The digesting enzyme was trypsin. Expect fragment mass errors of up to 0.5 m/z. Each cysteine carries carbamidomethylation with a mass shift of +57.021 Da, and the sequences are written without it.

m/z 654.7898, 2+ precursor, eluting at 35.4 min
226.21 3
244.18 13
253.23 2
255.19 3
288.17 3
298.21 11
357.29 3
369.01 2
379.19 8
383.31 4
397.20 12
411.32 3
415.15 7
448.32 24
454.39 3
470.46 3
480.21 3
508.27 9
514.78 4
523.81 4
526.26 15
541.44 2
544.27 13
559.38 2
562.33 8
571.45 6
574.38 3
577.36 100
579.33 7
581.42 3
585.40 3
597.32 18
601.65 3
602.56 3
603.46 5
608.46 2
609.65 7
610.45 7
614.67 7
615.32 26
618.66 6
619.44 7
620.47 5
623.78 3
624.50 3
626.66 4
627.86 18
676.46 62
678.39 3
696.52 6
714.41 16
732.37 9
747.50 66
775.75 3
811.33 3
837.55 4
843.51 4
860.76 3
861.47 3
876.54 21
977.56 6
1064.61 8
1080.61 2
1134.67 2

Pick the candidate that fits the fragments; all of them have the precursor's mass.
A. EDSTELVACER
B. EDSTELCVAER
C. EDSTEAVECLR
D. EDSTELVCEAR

Answer: C

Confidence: near certain, 99%
Fragment matches: y2 at 288.17, b4-18 at 415.15, y3 at 448.32, b5-18 at 544.27, y4-18 at 559.38, b5 at 562.33, y4 at 577.36, b6-18 at 615.32, y5 at 676.46, b7-18 at 714.41, b7 at 732.37, y6 at 747.50, b8-18 at 843.51, b8 at 861.47, y7 at 876.54, y8 at 977.56, y9 at 1064.61, b10 at 1134.67